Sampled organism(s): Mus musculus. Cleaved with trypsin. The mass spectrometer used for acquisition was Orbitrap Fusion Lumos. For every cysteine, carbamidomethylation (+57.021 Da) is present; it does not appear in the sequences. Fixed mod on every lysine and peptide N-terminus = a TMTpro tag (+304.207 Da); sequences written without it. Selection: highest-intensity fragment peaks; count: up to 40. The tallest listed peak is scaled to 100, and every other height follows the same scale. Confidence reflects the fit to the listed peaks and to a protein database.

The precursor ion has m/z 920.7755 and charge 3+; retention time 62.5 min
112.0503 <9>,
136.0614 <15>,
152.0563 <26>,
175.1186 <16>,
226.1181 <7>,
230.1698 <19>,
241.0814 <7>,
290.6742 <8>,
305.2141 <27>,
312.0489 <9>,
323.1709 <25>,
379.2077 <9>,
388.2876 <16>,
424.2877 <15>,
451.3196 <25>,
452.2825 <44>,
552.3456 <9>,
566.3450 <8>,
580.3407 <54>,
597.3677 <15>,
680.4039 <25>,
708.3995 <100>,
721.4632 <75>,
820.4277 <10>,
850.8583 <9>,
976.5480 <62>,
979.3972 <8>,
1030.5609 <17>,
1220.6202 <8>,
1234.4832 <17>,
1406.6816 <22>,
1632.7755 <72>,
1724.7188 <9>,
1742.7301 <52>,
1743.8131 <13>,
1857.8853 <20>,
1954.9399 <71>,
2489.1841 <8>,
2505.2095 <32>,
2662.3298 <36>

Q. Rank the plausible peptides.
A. FQQPPQPEGEEDAS[Phospho]DGGRK
Match probability: 99%

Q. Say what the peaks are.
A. 451.3196 (y1), 721.4632 (y4), 452.2825 (b1), 580.3407 (b2), 708.3995 (b3), 1030.5609 (b6), 976.5480 (y7-H3PO4), 1220.6202 (y9-H3PO4), 1406.6816 (y11-H3PO4), 1632.7755 (y13-H3PO4), 1857.8853 (y15-H3PO4), 1954.9399 (y16-H3PO4), 424.2877 (a1), 552.3456 (a2), 680.4039 (a3), 226.1181 (int(QP)), 323.1709 (int(QPP)), 305.2141 (cleaved tag)

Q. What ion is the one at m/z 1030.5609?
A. m/z 1030.5609 is labelled b6, which refers to the first 6 residues (FQQPPQ), charge 1+.

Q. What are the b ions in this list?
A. b1, b2, b3 and b6.

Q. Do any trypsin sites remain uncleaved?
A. The peptide has 1, after R18.